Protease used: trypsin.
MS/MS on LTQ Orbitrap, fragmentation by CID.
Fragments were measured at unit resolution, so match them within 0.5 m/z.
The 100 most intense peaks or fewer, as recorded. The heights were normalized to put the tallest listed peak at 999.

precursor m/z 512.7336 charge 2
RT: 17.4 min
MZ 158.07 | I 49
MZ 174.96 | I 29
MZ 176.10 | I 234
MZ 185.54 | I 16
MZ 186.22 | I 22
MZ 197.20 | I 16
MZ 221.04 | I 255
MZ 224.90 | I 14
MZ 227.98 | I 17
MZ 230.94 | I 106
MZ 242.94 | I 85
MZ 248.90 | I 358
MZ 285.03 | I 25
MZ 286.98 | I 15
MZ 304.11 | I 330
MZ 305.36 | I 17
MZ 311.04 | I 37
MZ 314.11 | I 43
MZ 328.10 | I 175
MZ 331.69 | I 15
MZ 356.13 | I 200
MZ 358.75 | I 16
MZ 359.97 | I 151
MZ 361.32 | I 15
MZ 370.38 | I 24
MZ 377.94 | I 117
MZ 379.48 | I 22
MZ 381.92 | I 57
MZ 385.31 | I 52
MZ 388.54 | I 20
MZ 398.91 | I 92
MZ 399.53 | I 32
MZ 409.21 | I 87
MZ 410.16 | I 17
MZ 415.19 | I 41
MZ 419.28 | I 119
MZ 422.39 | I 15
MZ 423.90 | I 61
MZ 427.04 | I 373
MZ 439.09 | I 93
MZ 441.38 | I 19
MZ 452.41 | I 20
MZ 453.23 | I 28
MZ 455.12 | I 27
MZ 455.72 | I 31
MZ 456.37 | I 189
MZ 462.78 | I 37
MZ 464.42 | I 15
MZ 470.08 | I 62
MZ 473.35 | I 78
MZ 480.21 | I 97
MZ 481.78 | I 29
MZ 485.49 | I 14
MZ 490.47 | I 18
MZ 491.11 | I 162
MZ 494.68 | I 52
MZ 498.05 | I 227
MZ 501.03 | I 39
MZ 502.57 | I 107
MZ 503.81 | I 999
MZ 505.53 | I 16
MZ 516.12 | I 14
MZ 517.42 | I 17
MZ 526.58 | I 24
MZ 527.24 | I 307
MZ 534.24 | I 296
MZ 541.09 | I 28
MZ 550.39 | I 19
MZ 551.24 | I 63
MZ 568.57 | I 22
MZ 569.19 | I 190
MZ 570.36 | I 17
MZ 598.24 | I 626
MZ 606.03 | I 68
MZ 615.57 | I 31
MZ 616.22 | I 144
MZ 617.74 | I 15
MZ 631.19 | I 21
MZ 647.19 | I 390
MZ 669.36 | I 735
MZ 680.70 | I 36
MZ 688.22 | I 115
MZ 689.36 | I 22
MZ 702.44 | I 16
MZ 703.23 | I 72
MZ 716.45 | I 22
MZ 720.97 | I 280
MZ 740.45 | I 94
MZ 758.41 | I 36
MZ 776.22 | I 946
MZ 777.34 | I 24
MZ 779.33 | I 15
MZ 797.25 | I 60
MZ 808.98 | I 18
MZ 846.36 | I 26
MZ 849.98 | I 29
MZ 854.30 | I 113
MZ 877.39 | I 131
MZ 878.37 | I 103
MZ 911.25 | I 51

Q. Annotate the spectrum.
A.
503.81  precursor-H2O^2+
776.22  y6
647.19  y5
248.90  b2
304.11  y2
534.24  y4
221.04  a2
491.11  b4
359.97  b3-H2O
877.39  y7
419.28  y3
377.94  b3
230.94  b2-H2O
439.09  y7^2+
703.23  b6-H2O
606.03  b5
158.07  y1-NH3
174.96  y1
777.34  y6 13C

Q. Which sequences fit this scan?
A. FTELDDER - very strong

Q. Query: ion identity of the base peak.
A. At m/z 503.81: precursor-H2O^2+, corresponding to the whole peptide after loss of water.

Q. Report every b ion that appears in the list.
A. b2, b3, b4 and b5.